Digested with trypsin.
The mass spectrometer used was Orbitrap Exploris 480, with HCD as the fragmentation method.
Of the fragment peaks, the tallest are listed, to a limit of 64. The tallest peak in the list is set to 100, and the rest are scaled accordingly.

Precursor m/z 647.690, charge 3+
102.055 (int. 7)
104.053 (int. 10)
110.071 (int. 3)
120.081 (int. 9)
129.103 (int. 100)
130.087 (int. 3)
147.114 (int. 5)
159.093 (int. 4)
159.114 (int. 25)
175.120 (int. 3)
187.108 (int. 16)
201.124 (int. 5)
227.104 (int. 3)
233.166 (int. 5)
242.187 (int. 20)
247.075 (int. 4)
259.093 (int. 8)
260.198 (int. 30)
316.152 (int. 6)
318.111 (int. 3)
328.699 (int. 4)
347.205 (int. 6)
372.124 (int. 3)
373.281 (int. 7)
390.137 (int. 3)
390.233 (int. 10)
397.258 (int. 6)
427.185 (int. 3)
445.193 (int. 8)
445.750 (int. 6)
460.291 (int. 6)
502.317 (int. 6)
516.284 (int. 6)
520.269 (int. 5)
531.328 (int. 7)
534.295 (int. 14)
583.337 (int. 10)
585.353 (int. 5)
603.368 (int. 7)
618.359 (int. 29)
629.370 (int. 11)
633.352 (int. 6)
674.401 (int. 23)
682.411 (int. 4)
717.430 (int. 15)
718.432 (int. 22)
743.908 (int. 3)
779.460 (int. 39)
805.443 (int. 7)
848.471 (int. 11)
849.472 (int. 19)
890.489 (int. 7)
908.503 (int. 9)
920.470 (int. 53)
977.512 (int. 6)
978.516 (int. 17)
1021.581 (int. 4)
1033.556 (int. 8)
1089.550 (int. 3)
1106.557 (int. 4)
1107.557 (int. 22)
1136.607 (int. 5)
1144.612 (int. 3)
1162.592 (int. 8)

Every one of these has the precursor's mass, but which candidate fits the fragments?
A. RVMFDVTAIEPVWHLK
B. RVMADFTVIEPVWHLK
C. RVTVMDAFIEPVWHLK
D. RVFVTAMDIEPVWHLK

RVFVTAMDIEPVWHLK, labeled D.

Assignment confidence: 0.99
Fragment annotation:
m/z 147.114: y1
m/z 260.198: y2
m/z 397.258: y3
m/z 583.337: y4
m/z 682.411: y5
m/z 779.460: y6
m/z 390.233: y6^2
m/z 908.503: y7
m/z 1021.581: y8
m/z 1136.607: y9
m/z 502.317: b4
m/z 603.368: b5
m/z 674.401: b6
m/z 805.443: b7
m/z 920.470: b8
m/z 1033.556: b9
m/z 1162.592: b10
m/z 129.103: y1-H2O
m/z 130.087: y1-NH3
m/z 242.187: y2-H2O
m/z 890.489: y7-H2O
m/z 445.750: y7-H2O^2
m/z 585.353: b5-H2O
m/z 328.699: b6-H2O^2
m/z 318.111: int(AMD)
m/z 520.269: int(PVWH)
m/z 633.352: int(PVWHL)
m/z 102.055: imm(E)
m/z 104.053: imm(M)
m/z 110.071: imm(H)
m/z 120.081: imm(F)
m/z 159.093: imm(W)